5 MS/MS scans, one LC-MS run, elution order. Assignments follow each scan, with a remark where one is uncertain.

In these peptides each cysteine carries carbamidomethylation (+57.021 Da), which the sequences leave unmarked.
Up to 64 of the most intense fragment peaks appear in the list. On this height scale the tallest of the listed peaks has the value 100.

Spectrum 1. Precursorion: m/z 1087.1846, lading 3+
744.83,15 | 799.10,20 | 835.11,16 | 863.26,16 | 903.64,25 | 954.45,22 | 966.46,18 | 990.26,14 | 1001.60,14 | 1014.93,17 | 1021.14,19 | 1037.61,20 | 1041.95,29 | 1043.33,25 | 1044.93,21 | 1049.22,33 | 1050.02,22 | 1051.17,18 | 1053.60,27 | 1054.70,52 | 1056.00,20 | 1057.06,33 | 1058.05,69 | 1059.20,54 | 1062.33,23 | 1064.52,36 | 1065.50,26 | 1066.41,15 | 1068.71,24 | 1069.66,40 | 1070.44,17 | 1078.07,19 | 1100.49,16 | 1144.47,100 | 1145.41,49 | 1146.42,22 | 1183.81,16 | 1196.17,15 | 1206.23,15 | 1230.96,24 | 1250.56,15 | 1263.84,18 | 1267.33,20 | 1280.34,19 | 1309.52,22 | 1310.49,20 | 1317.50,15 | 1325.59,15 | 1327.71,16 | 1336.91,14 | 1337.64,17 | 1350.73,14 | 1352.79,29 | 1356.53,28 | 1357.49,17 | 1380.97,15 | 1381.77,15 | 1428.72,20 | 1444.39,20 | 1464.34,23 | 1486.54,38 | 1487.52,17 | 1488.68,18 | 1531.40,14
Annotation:
m/z 1444.39: y_25^2+
m/z 1531.40: y_27^2+ +SS
m/z 1325.59: b_12
m/z 1058.05: b_19^2+
m/z 1380.97: b_25^2+
m/z 1486.54: b_27^2+ +PD
m/z 1049.22: b_19-H2O^2+
Top hit: TPSSDVLVFDYTKHPSKPDPSGECN[Deamidated]PDLR
Match probability: 55%
Competing matches: TPSSDVLVFDYTKHPSKPDPSGECNPDLR at M+1 (30%)
Either deamidation, or the instrument picked a heavier isotope.
Organism: Mus musculus

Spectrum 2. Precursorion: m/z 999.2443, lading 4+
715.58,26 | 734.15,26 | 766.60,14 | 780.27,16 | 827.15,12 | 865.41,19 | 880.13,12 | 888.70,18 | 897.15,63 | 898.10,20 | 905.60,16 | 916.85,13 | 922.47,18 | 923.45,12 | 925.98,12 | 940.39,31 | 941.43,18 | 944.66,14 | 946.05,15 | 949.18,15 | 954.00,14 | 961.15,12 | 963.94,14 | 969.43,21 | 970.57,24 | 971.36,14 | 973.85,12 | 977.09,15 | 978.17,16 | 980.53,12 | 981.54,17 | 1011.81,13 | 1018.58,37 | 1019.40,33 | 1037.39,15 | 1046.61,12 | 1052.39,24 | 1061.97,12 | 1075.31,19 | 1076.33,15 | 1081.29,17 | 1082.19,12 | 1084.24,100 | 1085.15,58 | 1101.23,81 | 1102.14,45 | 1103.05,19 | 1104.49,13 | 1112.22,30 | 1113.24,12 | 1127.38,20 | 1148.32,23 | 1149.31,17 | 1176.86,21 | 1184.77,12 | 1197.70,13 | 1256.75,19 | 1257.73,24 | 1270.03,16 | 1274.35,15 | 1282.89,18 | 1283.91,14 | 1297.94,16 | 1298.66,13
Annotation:
m/z 1084.24: y_19^2+
m/z 1148.32: y_20^2+ +K
m/z 1197.70: y_21^2+ +V
m/z 1018.58: y_28^3+
m/z 940.39: b_9
m/z 1037.39: b_10 +P
m/z 1282.89: b_24^2+
m/z 1112.22: b_31^3+
m/z 922.47: b_9-H2O or b_26^3+
m/z 941.43: b_9 isotope
Top hit: LSLEGDHSTPPSAYGSVKPYTNFDAERDALNIETAVK at M+1
Match probability: 80%

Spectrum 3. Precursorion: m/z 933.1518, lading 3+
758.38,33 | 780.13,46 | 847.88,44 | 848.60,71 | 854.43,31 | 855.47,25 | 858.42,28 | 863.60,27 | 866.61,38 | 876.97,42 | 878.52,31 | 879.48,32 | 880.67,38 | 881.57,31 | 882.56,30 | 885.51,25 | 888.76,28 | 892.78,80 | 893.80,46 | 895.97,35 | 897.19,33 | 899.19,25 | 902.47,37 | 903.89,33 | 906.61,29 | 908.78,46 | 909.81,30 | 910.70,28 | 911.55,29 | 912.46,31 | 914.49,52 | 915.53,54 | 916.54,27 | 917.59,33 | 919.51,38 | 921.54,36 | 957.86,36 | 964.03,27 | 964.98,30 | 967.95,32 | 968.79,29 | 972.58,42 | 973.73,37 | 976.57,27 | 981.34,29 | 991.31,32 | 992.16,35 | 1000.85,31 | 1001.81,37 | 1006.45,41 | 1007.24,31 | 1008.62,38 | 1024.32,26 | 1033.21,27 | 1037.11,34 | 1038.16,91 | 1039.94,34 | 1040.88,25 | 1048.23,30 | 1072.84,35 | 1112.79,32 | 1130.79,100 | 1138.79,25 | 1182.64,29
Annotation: no assignments
Top hit: no peptide assigned

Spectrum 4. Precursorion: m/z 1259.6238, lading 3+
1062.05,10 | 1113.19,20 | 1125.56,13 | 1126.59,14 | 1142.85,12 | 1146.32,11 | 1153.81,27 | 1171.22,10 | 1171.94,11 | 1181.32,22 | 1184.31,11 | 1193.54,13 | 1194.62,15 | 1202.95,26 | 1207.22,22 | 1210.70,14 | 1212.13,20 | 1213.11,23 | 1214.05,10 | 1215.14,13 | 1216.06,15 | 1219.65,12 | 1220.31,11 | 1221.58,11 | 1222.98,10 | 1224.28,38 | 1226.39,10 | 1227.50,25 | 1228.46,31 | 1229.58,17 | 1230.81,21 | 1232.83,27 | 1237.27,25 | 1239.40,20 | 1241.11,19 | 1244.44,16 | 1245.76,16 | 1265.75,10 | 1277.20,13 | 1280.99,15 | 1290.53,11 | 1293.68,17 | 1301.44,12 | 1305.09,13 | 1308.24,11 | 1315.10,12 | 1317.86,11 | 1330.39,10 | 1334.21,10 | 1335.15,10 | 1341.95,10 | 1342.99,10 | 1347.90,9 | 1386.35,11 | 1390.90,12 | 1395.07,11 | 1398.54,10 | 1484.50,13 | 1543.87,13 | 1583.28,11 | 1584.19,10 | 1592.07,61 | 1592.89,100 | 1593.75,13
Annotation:
m/z 1126.59: y_9
m/z 1227.50: y_10 +T
m/z 1194.62: y_20^2+
m/z 1592.07: y_28^2+
Top hit: FAVYLPPQAESGKCPALYWLSGLTCTEQNFISK at M+1
Match probability: 50%

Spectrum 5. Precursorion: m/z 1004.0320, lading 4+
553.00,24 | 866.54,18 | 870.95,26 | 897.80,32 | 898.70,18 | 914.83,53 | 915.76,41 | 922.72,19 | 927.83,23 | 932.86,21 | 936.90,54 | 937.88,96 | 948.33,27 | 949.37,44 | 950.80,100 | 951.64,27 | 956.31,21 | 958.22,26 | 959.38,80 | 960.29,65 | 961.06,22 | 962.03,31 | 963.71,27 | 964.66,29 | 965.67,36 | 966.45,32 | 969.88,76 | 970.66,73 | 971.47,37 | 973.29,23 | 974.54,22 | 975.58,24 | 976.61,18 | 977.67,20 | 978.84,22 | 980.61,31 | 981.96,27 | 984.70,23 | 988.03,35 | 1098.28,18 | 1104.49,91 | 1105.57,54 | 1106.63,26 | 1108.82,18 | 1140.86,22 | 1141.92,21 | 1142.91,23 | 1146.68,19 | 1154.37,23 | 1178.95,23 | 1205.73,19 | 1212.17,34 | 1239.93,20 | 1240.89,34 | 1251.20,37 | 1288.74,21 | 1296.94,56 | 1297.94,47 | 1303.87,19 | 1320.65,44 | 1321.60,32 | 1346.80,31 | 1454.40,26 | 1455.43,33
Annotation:
m/z 1104.49: y_10
m/z 1205.73: y_11 +T
m/z 1320.65: y_12 +D
m/z 1239.93: b_22^2+
m/z 1296.94: b_23^2+ +L
m/z 1454.40: b_26^2+ +VDT
m/z 1154.37: b_20^2+ or b_10-NH3
m/z 1105.57: y_10 isotope
m/z 1321.60: y_12 isotope
Top hit: QLTVQMMQNPQILAALQERLDGLVDTPTGYIESLPK at M+2
Match probability: 35%

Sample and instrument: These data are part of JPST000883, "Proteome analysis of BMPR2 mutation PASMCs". Material from Mus musculus was analysed. The sample: material: pulmonary artery smooth muscle cells; genotype: BMPR2 mutant, PERK conditional knockout; treatment: hypoxia. Digestion was done with trypsin. Instrument of acquisition: Orbitrap Fusion ETD. Expect fragment mass errors of up to 0.5 m/z.